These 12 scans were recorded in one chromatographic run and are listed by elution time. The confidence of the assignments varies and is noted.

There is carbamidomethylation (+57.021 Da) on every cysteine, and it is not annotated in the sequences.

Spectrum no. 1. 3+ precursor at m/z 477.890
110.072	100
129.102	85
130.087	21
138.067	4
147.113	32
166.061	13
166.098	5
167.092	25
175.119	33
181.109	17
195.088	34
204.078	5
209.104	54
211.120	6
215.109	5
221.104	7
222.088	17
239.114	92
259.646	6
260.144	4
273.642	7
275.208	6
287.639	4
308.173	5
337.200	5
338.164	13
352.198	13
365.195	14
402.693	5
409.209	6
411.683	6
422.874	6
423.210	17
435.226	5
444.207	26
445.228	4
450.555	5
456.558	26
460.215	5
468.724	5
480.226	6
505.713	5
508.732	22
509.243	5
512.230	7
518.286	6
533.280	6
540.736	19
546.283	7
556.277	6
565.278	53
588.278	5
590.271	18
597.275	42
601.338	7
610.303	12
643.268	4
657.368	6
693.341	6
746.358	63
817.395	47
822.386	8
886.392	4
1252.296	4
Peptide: THLGHEM(+15.99)MGM(+15.99)KK [80%]; THLGHEM(+15.99)M(+15.99)GMKK [20%]
The fragments leave the site open.
From protein: Uncharacterized protein (A0A7M7TCF4)
Taxon: Nasonia vitripennis
Precursor neutral mass: 1430.648 Da
Peak identities (top candidate):
110.072	100	immonium H
129.102	85	y1-H2O
130.087	21	y1-NH3
138.067	4	?
147.113	32	y1
166.061	13	?
166.098	5	?
167.092	25	?
175.119	33	?
181.109	17	?
195.088	34	?
204.078	5	?
209.104	54	?
211.120	6	a2
215.109	5	?
221.104	7	b2-H2O
222.088	17	?
239.114	92	b2
259.646	6	?
260.144	4	?
273.642	7	b5^2
275.208	6	y2
287.639	4	?
308.173	5	internal HLG
337.200	5	?
338.164	13	b6^2
352.198	13	b3
365.195	14	?
402.693	5	?
409.209	6	?
411.683	6	b7^2
422.874	6	?
423.210	17	?
435.226	5	?
444.207	26	y11^3
445.228	4	internal HLGH
450.555	5	?
456.558	26	parent-CH4SO^3
460.215	5	?
468.724	5	?
480.226	6	y8-CH4SO^2
505.713	5	b9^2
508.732	22	?
509.243	5	?
512.230	7	y8^2
518.286	6	a5
533.280	6	?
540.736	19	y9^2
546.283	7	b5
556.277	6	?
565.278	53	y10-CH4SO^2
588.278	5	y10-H2O^2
590.271	18	?
597.275	42	y10^2
601.338	7	?
610.303	12	y5
643.268	4	b11^2
657.368	6	?
693.341	6	y6-CH4SO
746.358	63	?
817.395	47	?
822.386	8	y7-CH4SO
886.392	4	y7
1252.296	4	?

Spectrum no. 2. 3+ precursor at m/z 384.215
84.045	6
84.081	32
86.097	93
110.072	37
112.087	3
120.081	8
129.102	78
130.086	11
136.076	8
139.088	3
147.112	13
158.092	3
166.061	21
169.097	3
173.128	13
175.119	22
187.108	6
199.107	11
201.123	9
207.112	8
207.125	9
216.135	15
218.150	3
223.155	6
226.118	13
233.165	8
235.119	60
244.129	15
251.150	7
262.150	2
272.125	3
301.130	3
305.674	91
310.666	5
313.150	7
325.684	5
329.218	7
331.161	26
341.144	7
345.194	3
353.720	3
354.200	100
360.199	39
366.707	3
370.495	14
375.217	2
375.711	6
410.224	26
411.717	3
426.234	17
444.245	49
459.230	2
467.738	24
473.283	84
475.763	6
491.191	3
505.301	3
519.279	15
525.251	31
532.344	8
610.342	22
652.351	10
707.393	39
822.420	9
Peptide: LSKDPHIANR [99%]
From protein: DNA replication licensing factor MCM2 (A0A7M7LQN2)
Taxon: Nasonia vitripennis
Precursor neutral mass: 1149.623 Da
Peak identities:
84.045	6	?
84.081	32	immonium K-NH3
86.097	93	immonium L/I
110.072	37	immonium H
112.087	3	immonium R-NH3
120.081	8	?
129.102	78	?
130.086	11	?
136.076	8	?
139.088	3	?
147.112	13	?
158.092	3	y1-NH3
166.061	21	?
169.097	3	?
173.128	13	a2
175.119	22	y1
187.108	6	?
199.107	11	?
201.123	9	b2
207.112	8	?
207.125	9	internal PH-CO
216.135	15	internal SK
218.150	3	?
223.155	6	internal HI-CO
226.118	13	?
233.165	8	?
235.119	60	internal PH
244.129	15	internal KD
251.150	7	internal HI
262.150	2	b5-H2O^2
272.125	3	?
301.130	3	?
305.674	91	y5^2
310.666	5	?
313.150	7	internal SKD-H2O
325.684	5	?
329.218	7	b3
331.161	26	internal SKD
341.144	7	?
345.194	3	?
353.720	3	?
354.200	100	y6^2
360.199	39	y3
366.707	3	?
370.495	14	?
375.217	2	?
375.711	6	?
410.224	26	?
411.717	3	y7^2
426.234	17	b4-H2O
444.245	49	b4
459.230	2	?
467.738	24	?
473.283	84	y4
475.763	6	y8^2
491.191	3	?
505.301	3	?
519.279	15	y9^2
525.251	31	?
532.344	8	?
610.342	22	y5
652.351	10	?
707.393	39	y6
822.420	9	y7

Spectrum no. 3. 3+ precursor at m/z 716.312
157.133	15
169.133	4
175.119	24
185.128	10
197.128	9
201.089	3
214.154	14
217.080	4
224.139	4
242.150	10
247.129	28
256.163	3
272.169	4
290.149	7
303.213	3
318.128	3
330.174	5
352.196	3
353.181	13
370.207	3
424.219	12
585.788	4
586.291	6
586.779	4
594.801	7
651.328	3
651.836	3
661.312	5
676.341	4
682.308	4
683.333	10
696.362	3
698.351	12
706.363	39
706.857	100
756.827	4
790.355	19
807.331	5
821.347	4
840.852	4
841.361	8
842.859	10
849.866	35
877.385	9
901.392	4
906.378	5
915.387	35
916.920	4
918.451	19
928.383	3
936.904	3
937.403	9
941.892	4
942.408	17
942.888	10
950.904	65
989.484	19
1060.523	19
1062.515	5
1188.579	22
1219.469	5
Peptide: TDTINHKKDNDDDEGMALD [90%]
Precursor neutral mass: 2145.914 Da
Peak identities:
157.133	15	?
169.133	4	?
175.119	24	?
185.128	10	?
197.128	9	?
201.089	3	?
214.154	14	?
217.080	4	b2
224.139	4	?
242.150	10	?
247.129	28	y2
256.163	3	?
272.169	4	?
290.149	7	?
303.213	3	?
318.128	3	b3
330.174	5	?
352.196	3	?
353.181	13	?
370.207	3	?
424.219	12	?
585.788	4	?
586.291	6	?
586.779	4	?
594.801	7	?
651.328	3	?
651.836	3	?
661.312	5	?
676.341	4	?
682.308	4	b6
683.333	10	?
696.362	3	?
698.351	12	?
706.363	39	?
706.857	100	?
756.827	4	b13^2
790.355	19	?
807.331	5	?
821.347	4	b14^2
840.852	4	b15-H2O^2
841.361	8	b15-NH3^2
842.859	10	?
849.866	35	b15^2
877.385	9	?
901.392	4	?
906.378	5	b16-H2O^2
915.387	35	b16^2
916.920	4	?
918.451	19	?
928.383	3	?
936.904	3	?
937.403	9	?
941.892	4	b17-H2O^2
942.408	17	b17-NH3^2
942.888	10	?
950.904	65	b17^2
989.484	19	?
1060.523	19	?
1062.515	5	?
1188.579	22	?
1219.469	5	?
Looks chimeric with: QLQAAKEELEDR, charge 2, m/z 715.37; its peaks: y1 175.119, b2 242.150, b3 370.207, y5 661.312, y6 790.355, y7 918.451, y8 989.484, y9 1060.523, y10 1188.579

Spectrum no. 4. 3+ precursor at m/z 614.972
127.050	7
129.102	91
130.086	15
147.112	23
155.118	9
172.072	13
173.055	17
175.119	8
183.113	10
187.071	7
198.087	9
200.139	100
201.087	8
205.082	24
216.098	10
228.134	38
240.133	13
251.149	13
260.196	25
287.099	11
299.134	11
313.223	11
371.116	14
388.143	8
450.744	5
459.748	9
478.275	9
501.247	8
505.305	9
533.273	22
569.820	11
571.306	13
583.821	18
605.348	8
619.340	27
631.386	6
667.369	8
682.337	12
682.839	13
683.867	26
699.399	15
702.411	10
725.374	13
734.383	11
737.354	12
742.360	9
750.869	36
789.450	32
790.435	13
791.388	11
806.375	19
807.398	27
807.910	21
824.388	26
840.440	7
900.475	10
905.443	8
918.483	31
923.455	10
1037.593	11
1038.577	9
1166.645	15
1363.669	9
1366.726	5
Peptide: AKIEEKPAAVEAETNGDA [99%]
From protein: Uncharacterized protein (100116369, A0A7M7LLB1)
Taxon: Nasonia vitripennis
Precursor neutral mass: 1841.894 Da
Peak identities:
127.050	7	?
129.102	91	?
130.086	15	?
147.112	23	?
155.118	9	?
172.072	13	?
173.055	17	?
175.119	8	?
183.113	10	b2-NH3
187.071	7	y2-H2O
198.087	9	?
200.139	100	b2
201.087	8	?
205.082	24	y2
216.098	10	?
228.134	38	?
240.133	13	internal PAA
251.149	13	?
260.196	25	?
287.099	11	internal NGD
299.134	11	?
313.223	11	b3
371.116	14	?
388.143	8	internal TNGD
450.744	5	?
459.748	9	?
478.275	9	?
501.247	8	?
505.305	9	?
533.273	22	?
569.820	11	?
571.306	13	b5
583.821	18	b11^2
605.348	8	?
619.340	27	b12^2
631.386	6	?
667.369	8	?
682.337	12	?
682.839	13	?
683.867	26	b13^2
699.399	15	b6
702.411	10	?
725.374	13	b14-H2O^2
734.383	11	b14^2
737.354	12	?
742.360	9	?
750.869	36	?
789.450	32	?
790.435	13	?
791.388	11	?
806.375	19	?
807.398	27	?
807.910	21	?
824.388	26	?
840.440	7	?
900.475	10	?
905.443	8	?
918.483	31	?
923.455	10	?
1037.593	11	b10
1038.577	9	?
1166.645	15	b11
1363.669	9	?
1366.726	5	b13
Looks chimeric with: NIIHGSDSVESANKEIK, charge 3, m/z 614.32; its peaks: y1 147.112, b2 228.134, y2 260.196, b4 478.275, y6 702.411, b7 737.354, b8 824.388, y8 918.483, b9 923.455, y13 1363.669

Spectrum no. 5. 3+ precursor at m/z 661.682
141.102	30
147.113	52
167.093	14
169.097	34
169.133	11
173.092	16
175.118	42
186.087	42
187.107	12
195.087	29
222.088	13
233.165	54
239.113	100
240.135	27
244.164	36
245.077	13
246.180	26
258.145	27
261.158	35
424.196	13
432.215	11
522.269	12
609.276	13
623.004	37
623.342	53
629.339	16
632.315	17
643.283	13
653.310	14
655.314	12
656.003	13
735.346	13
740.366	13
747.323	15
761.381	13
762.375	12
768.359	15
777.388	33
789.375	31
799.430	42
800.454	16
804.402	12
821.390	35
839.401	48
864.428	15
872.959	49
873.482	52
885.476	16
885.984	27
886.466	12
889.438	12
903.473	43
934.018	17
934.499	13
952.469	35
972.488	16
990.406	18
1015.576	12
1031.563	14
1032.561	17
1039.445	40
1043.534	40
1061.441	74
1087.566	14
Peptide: THNAMNVALKVDDAKEVK [90%]
Precursor neutral mass: 1982.024 Da
Peak identities:
141.102	30	?
147.113	52	y1
167.093	14	?
169.097	34	?
169.133	11	?
173.092	16	?
175.118	42	?
186.087	42	?
187.107	12	?
195.087	29	?
222.088	13	?
233.165	54	?
239.113	100	b2
240.135	27	?
244.164	36	?
245.077	13	?
246.180	26	y2
258.145	27	?
261.158	35	?
424.196	13	b4
432.215	11	?
522.269	12	?
609.276	13	?
623.004	37	?
623.342	53	?
629.339	16	?
632.315	17	?
643.283	13	?
653.310	14	?
655.314	12	?
656.003	13	parent-NH3^3
735.346	13	?
740.366	13	?
747.323	15	?
761.381	13	?
762.375	12	?
768.359	15	b7
777.388	33	?
789.375	31	?
799.430	42	?
800.454	16	?
804.402	12	y7
821.390	35	?
839.401	48	?
864.428	15	?
872.959	49	y16^2
873.482	52	?
885.476	16	y8-H2O
885.984	27	?
886.466	12	y8-NH3
889.438	12	?
903.473	43	y8
934.018	17	?
934.499	13	?
952.469	35	b9
972.488	16	?
990.406	18	?
1015.576	12	?
1031.563	14	y9
1032.561	17	y9 iso1
1039.445	40	?
1043.534	40	?
1061.441	74	?
1087.566	14	?

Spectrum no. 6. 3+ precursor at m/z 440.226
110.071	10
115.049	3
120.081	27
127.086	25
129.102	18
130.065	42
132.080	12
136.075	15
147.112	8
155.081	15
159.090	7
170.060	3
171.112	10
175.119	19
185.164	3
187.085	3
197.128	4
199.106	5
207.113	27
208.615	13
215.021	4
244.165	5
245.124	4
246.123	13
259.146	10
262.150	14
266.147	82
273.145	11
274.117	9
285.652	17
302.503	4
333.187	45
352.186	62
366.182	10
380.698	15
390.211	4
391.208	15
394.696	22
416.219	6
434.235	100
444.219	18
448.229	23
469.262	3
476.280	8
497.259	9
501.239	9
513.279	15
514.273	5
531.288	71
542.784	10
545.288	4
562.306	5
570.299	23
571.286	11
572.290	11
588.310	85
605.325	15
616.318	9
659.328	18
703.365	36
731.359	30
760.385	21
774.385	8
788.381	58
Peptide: SFRGPWGPTASR [99%]
Precursor neutral mass: 1317.656 Da
Peak identities:
110.071	10	?
115.049	3	?
120.081	27	immonium F
127.086	25	internal GP-CO
129.102	18	?
130.065	42	?
132.080	12	?
136.075	15	?
147.112	8	?
155.081	15	internal GP
159.090	7	immonium W
170.060	3	?
171.112	10	internal PT-CO
175.119	19	y1
185.164	3	?
187.085	3	?
197.128	4	?
199.106	5	internal PT
207.113	27	a2
208.615	13	y4-H2O^2
215.021	4	?
244.165	5	?
245.124	4	y2-NH3
246.123	13	?
259.146	10	?
262.150	14	y2
266.147	82	y5^2
273.145	11	b5^2
274.117	9	?
285.652	17	y6-H2O^2
302.503	4	?
333.187	45	y3
352.186	62	?
366.182	10	b6^2
380.698	15	?
390.211	4	?
391.208	15	b3
394.696	22	b7^2
416.219	6	y4-H2O
434.235	100	y4
444.219	18	?
448.229	23	b4
469.262	3	?
476.280	8	?
497.259	9	internal RGPW
501.239	9	?
513.279	15	y5-H2O
514.273	5	?
531.288	71	y5
542.784	10	y10^2
545.288	4	b5
562.306	5	?
570.299	23	y6-H2O
571.286	11	y6-NH3
572.290	11	?
588.310	85	y6
605.325	15	?
616.318	9	y11^2
659.328	18	?
703.365	36	a6
731.359	30	b6
760.385	21	a7
774.385	8	y7
788.381	58	b7

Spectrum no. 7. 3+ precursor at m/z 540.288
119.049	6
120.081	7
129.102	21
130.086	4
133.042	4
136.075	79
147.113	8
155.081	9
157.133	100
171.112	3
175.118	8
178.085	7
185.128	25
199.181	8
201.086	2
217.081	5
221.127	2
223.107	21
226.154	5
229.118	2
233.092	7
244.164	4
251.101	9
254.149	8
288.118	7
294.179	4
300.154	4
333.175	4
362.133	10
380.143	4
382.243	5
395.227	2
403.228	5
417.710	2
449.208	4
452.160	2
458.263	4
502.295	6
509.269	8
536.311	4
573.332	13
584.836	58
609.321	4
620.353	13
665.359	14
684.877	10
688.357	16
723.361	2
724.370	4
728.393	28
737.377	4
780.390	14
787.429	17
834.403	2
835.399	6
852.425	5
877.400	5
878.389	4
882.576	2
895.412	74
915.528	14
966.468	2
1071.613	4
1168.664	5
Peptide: YSEAPGVKVDAVVER [99%]
From protein: Uncharacterized protein (100120779, A0A7M7G992)
Taxon: Nasonia vitripennis
Precursor neutral mass: 1617.842 Da
Peak identities:
119.049	6	?
120.081	7	?
129.102	21	?
130.086	4	?
133.042	4	?
136.075	79	immonium Y
147.113	8	?
155.081	9	internal PG
157.133	100	?
171.112	3	internal AV
175.118	8	y1
178.085	7	?
185.128	25	?
199.181	8	?
201.086	2	internal EA
217.081	5	internal SE
221.127	2	?
223.107	21	a2
226.154	5	?
229.118	2	internal VE
233.092	7	b2-H2O
244.164	4	?
251.101	9	b2
254.149	8	internal PGV
288.118	7	internal SEA
294.179	4	?
300.154	4	?
333.175	4	?
362.133	10	b3-H2O
380.143	4	b3
382.243	5	internal PGVK
395.227	2	?
403.228	5	y3
417.710	2	?
449.208	4	?
452.160	2	?
458.263	4	y8^2
502.295	6	y4
509.269	8	?
536.311	4	y10^2
573.332	13	y5
584.836	58	y11^2
609.321	4	?
620.353	13	y12^2
665.359	14	?
684.877	10	y13^2
688.357	16	y6
723.361	2	?
724.370	4	?
728.393	28	y14^2
737.377	4	?
780.390	14	?
787.429	17	y7
834.403	2	?
835.399	6	?
852.425	5	?
877.400	5	?
878.389	4	?
882.576	2	?
895.412	74	?
915.528	14	y8
966.468	2	?
1071.613	4	y10
1168.664	5	y11
Looks chimeric with: AIDDGVNTFK, charge 2, m/z 540.27; its peaks: y1 147.113, b2 185.128, y2 294.179, b3 300.154, y3 395.227, y4 509.269, y6 665.359, y7 780.390, y8 895.412

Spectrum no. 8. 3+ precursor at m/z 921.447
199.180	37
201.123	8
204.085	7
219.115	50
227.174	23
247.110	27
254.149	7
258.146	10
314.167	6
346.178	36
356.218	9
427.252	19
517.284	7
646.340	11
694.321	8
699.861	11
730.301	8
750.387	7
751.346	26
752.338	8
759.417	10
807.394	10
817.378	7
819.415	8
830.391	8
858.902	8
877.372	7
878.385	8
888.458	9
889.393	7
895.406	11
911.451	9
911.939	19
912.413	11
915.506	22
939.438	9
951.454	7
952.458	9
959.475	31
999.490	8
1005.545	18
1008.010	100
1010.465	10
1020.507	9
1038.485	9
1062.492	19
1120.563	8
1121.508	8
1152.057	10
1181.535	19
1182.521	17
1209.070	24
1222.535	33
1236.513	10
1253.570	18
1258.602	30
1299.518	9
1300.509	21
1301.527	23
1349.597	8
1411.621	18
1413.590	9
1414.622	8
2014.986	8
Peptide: M(+15.99)VVNCQPPPTKENMDFVIEQIEK [90%]
From protein: Glutamate decarboxylase (A0A7M7G2G6)
Taxon: Nasonia vitripennis
Precursor neutral mass: 2761.319 Da
Peak identities:
199.180	37	?
201.123	8	?
204.085	7	?
219.115	50	a2
227.174	23	?
247.110	27	b2
254.149	7	?
258.146	10	y2-H2O
314.167	6	?
346.178	36	b3
356.218	9	?
427.252	19	?
517.284	7	?
646.340	11	y5
694.321	8	?
699.861	11	?
730.301	8	b6-H2O
750.387	7	?
751.346	26	?
752.338	8	?
759.417	10	y6
807.394	10	?
817.378	7	?
819.415	8	?
830.391	8	?
858.902	8	?
877.372	7	?
878.385	8	?
888.458	9	?
889.393	7	?
895.406	11	?
911.451	9	?
911.939	19	?
912.413	11	?
915.506	22	?
939.438	9	?
951.454	7	?
952.458	9	?
959.475	31	y16^2
999.490	8	y17-NH3^2
1005.545	18	y8
1008.010	100	y17^2
1010.465	10	?
1020.507	9	?
1038.485	9	?
1062.492	19	?
1120.563	8	y9
1121.508	8	?
1152.057	10	y19^2
1181.535	19	?
1182.521	17	?
1209.070	24	y20^2
1222.535	33	?
1236.513	10	?
1253.570	18	?
1258.602	30	y21^2
1299.518	9	?
1300.509	21	?
1301.527	23	?
1349.597	8	?
1411.621	18	?
1413.590	9	?
1414.622	8	?
2014.986	8	y17

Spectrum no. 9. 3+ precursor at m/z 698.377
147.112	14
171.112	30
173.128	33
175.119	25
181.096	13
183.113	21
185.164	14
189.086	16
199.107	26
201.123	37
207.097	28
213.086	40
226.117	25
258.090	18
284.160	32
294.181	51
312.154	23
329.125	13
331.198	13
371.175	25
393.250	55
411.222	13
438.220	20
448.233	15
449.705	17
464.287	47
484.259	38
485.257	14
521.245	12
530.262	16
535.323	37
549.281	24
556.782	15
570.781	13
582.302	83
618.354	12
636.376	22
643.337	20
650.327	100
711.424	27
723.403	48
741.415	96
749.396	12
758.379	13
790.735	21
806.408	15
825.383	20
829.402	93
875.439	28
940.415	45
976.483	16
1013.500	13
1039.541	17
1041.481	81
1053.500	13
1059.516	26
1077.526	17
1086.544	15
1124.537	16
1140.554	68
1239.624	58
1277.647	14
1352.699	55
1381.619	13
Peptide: KTVADGAGEPDVVIPPVVAATS [90%]
From protein: Enolase-phosphatase E1 (A0A7M7Q3N3)
Taxon: Nasonia vitripennis
Precursor neutral mass: 2092.109 Da
Peak identities:
147.112	14	?
171.112	30	?
173.128	33	?
175.119	25	?
181.096	13	?
183.113	21	?
185.164	14	?
189.086	16	y2-H2O
199.107	26	?
201.123	37	?
207.097	28	y2
213.086	40	?
226.117	25	?
258.090	18	?
284.160	32	?
294.181	51	internal PPV
312.154	23	internal PDV
329.125	13	?
331.198	13	?
371.175	25	?
393.250	55	internal PPVV
411.222	13	internal PDVV
438.220	20	?
448.233	15	y5
449.705	17	?
464.287	47	internal PPVVA
484.259	38	?
485.257	14	?
521.245	12	b11^2
530.262	16	?
535.323	37	internal PPVVAA
549.281	24	?
556.782	15	?
570.781	13	b12^2
582.302	83	?
618.354	12	?
636.376	22	?
643.337	20	b7
650.327	100	?
711.424	27	?
723.403	48	y8-H2O
741.415	96	y8
749.396	12	?
758.379	13	?
790.735	21	?
806.408	15	?
825.383	20	?
829.402	93	b9
875.439	28	?
940.415	45	?
976.483	16	?
1013.500	13	?
1039.541	17	?
1041.481	81	b11
1053.500	13	?
1059.516	26	?
1077.526	17	?
1086.544	15	?
1124.537	16	?
1140.554	68	b12
1239.624	58	b13
1277.647	14	?
1352.699	55	b14
1381.619	13	?

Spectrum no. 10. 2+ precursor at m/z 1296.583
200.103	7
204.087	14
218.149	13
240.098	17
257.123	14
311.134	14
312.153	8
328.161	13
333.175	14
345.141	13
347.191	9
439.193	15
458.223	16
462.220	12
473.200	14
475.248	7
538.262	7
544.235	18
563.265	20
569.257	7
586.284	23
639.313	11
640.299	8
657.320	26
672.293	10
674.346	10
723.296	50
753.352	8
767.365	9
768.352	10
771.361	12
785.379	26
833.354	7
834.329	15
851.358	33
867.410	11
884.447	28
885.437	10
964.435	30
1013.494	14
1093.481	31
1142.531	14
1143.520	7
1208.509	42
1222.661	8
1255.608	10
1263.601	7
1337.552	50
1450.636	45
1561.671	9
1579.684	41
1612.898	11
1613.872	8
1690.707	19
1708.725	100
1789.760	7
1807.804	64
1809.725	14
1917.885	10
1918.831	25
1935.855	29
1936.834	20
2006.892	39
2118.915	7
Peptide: ISEQQAQVEELEDELQCTEDAK [99%]
Precursor neutral mass: 2591.151 Da
Peak identities:
200.103	7	internal QA
204.087	14	?
218.149	13	y2
240.098	17	?
257.123	14	internal QQ
311.134	14	?
312.153	8	b3-H2O
328.161	13	internal QQA
333.175	14	y3
345.141	13	internal SEQ
347.191	9	?
439.193	15	?
458.223	16	b4
462.220	12	y4
473.200	14	internal SEQQ
475.248	7	?
538.262	7	?
544.235	18	?
563.265	20	y5
569.257	7	b5-NH3
586.284	23	b5
639.313	11	b6-H2O
640.299	8	b6-NH3
657.320	26	b6
672.293	10	?
674.346	10	?
723.296	50	y6
753.352	8	?
767.365	9	b7-H2O
768.352	10	b7-NH3
771.361	12	?
785.379	26	b7
833.354	7	y7-H2O
834.329	15	y7-NH3
851.358	33	y7
867.410	11	b8-NH3
884.447	28	b8
885.437	10	?
964.435	30	y8
1013.494	14	b9
1093.481	31	y9
1142.531	14	b10
1143.520	7	?
1208.509	42	y10
1222.661	8	?
1255.608	10	b11
1263.601	7	?
1337.552	50	y11
1450.636	45	y12
1561.671	9	y13-H2O
1579.684	41	y13
1612.898	11	?
1613.872	8	?
1690.707	19	y14-H2O
1708.725	100	y14
1789.760	7	y15-H2O
1807.804	64	y15
1809.725	14	?
1917.885	10	?
1918.831	25	y16-NH3
1935.855	29	y16
1936.834	20	?
2006.892	39	y17
2118.915	7	?

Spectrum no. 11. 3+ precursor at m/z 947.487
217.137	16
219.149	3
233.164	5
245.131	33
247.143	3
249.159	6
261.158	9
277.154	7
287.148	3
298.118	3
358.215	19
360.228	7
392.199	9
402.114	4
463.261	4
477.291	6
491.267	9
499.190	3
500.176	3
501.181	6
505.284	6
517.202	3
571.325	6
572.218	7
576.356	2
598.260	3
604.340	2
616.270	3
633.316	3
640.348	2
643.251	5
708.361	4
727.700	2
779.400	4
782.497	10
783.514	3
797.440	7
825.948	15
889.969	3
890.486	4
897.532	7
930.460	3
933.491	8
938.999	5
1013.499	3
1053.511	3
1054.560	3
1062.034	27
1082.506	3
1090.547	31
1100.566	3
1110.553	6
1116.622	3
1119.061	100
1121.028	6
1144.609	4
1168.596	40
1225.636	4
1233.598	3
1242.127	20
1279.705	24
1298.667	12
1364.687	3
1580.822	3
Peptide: IMLFVGGPCSQGPGQVVTDDLRQPIR [99%]
From protein: Protein transport protein SEC23 (100114786, A0A7M7GDQ9)
Taxon: Nasonia vitripennis
Precursor neutral mass: 2839.439 Da
Peak identities:
217.137	16	a2
219.149	3	internal FV-CO
233.164	5	internal LF-CO
245.131	33	b2
247.143	3	internal FV
249.159	6	?
261.158	9	internal LF
277.154	7	?
287.148	3	?
298.118	3	?
358.215	19	b3
360.228	7	internal LFV
392.199	9	internal MLF
402.114	4	?
463.261	4	?
477.291	6	a4
491.267	9	internal MLFV
499.190	3	?
500.176	3	?
501.181	6	?
505.284	6	b4
517.202	3	?
571.325	6	?
572.218	7	?
576.356	2	?
598.260	3	?
604.340	2	?
616.270	3	?
633.316	3	?
640.348	2	?
643.251	5	?
708.361	4	?
727.700	2	?
779.400	4	?
782.497	10	y6
783.514	3	?
797.440	7	y14^2
825.948	15	y15^2
889.969	3	y16^2
890.486	4	?
897.532	7	y7
930.460	3	?
933.491	8	y17^2
938.999	5	?
1013.499	3	y18^2
1053.511	3	y19-NH3^2
1054.560	3	?
1062.034	27	y19^2
1082.506	3	?
1090.547	31	y20^2
1100.566	3	?
1110.553	6	y21-NH3^2
1116.622	3	?
1119.061	100	y21^2
1121.028	6	?
1144.609	4	?
1168.596	40	y22^2
1225.636	4	?
1233.598	3	y23-NH3^2
1242.127	20	y23^2
1279.705	24	?
1298.667	12	y24^2
1364.687	3	?
1580.822	3	?

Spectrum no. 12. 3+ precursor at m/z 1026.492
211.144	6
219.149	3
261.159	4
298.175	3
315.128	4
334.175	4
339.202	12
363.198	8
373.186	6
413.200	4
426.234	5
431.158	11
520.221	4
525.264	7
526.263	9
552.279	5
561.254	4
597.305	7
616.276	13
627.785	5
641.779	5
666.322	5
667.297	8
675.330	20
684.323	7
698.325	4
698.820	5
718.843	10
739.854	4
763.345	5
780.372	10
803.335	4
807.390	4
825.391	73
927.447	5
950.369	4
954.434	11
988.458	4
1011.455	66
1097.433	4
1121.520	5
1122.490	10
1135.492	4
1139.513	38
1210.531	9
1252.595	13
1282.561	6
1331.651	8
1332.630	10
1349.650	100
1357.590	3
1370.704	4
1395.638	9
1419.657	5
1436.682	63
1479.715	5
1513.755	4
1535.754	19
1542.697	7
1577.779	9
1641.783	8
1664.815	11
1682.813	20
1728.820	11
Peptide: GKPEGM(+15.99)PFQM(+15.99)FIFVSPIQGEPMAYTSR [99%]
From protein: Uncharacterized protein (100118565, A0A7M6UW47)
Taxon: Nasonia vitripennis
Precursor neutral mass: 3076.454 Da
Peak identities:
211.144	6	internal PI
219.149	3	?
261.159	4	internal FI
298.175	3	internal SPI
315.128	4	internal QGE
334.175	4	internal FVS
339.202	12	internal PIQ
363.198	8	y3
373.186	6	internal PFQ
413.200	4	y7^2
426.234	5	internal SPIQ
431.158	11	internal PEGM(+15.99)
520.221	4	internal M(+15.99)PFQ
525.264	7	internal PIQGE
526.263	9	y4
552.279	5	b6-CH4SO
561.254	4	y10-H2O^2
597.305	7	y5
616.276	13	b6
627.785	5	?
641.779	5	b11^2
666.322	5	y12-H2O^2
667.297	8	?
675.330	20	y12^2
684.323	7	?
698.325	4	b12^2
698.820	5	b12^2 iso1
718.843	10	y13^2
739.854	4	?
763.345	5	b13-NH3^2
780.372	10	internal PFQM(+15.99)FI
803.335	4	?
807.390	4	y7-H2O
825.391	73	y7
927.447	5	?
950.369	4	?
954.434	11	y8
988.458	4	b9
1011.455	66	y9
1097.433	4	?
1121.520	5	?
1122.490	10	y10-NH3
1135.492	4	b10
1139.513	38	y10
1210.531	9	?
1252.595	13	y11
1282.561	6	b11
1331.651	8	y12-H2O
1332.630	10	y12-NH3
1349.650	100	y12
1357.590	3	?
1370.704	4	?
1395.638	9	b12
1419.657	5	y13-NH3
1436.682	63	y13
1479.715	5	?
1513.755	4	?
1535.754	19	y14
1542.697	7	b13
1577.779	9	b14-CH4SO
1641.783	8	b14
1664.815	11	y15-H2O
1682.813	20	y15
1728.820	11	b15

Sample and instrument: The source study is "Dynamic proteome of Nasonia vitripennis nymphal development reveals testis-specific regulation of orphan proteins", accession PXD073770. The sample originates from Nasonia vitripennis. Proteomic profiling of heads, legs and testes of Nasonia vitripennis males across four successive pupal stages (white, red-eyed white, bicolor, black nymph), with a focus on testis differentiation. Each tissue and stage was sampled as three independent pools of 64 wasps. The proteins had been digested by trypsin. Acquired on Q Exactive HF.